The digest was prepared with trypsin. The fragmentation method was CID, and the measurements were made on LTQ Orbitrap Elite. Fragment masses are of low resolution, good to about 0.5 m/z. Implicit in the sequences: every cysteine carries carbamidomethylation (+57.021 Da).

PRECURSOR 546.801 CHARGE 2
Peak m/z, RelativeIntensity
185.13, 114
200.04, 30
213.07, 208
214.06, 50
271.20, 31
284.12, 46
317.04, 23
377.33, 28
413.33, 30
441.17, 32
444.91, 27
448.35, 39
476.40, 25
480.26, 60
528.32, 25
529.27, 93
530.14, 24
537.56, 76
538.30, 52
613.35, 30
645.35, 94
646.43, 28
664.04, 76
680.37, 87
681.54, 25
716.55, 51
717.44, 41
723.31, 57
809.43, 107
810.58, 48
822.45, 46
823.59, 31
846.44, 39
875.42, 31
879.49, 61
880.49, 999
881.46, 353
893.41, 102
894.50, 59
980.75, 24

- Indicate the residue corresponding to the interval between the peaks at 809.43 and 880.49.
  That is a gap of 71.06, so it matches alanine (A) (residue mass 71.04).

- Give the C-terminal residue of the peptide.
  That is lysine (K).

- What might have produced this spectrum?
  IVAEEAYVAK, near certain, 99%

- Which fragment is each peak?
  185.13 is a2+ | 200.04 is y2-H2O+ | 213.07 is b2+ | 284.12 is b3+ | 413.33 is b4+ | 480.26 is y4+ | 613.35 is b6+ | 680.37 is y6+ | 681.54 is y6+ isotope | 809.43 is y7+ | 810.58 is y7+ isotope | 875.42 is b8+ | 880.49 is y8+ | 881.46 is y8+ isotope

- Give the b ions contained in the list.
  b2, b3, b4, b6 and b8.